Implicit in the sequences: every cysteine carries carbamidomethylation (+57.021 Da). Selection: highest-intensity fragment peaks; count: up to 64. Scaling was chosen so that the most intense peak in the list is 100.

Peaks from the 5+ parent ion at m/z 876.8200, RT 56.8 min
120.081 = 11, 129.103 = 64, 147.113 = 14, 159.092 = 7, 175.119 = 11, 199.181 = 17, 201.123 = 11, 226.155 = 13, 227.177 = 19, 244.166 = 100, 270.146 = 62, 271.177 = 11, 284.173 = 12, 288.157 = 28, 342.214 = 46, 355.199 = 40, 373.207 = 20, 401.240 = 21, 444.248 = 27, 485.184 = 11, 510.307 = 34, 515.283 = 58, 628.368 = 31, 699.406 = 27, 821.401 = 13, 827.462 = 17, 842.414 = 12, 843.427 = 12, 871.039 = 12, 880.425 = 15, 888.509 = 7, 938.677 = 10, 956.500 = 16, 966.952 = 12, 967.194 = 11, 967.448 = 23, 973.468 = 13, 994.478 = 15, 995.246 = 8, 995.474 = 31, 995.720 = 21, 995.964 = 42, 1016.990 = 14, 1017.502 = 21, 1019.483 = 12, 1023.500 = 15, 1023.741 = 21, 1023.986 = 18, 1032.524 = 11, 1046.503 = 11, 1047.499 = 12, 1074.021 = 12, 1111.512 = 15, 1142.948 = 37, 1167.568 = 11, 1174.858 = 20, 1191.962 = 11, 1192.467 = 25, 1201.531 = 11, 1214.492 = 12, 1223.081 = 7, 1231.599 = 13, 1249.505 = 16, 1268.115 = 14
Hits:
  REEKQKPQAERKEEKKAAAPAPEEEMDECEQALAAEPK selected as M+1 0.35
  REEKQ[Deamidated]KPQAERKEEKKAAAPAPEEEMDECEQALAAEPK 0.10
  REEKQKPQ[Deamidated]AERKEEKKAAAPAPEEEMDECEQALAAEPK 0.10
Marked peaks (best match):
y1-H2O: 129.103
y1: 147.113
y2-H2O: 226.155
y2: 244.166
int. KAA: 271.177
int. KAAA: 342.214
y3-H2O: 355.199
y3: 373.207
y4: 444.248
y5: 515.283
y6: 628.368
y7: 699.406
y8: 827.462
y9: 956.500

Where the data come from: The sample was prepared from Homo sapiens. The fragmentation method was HCD.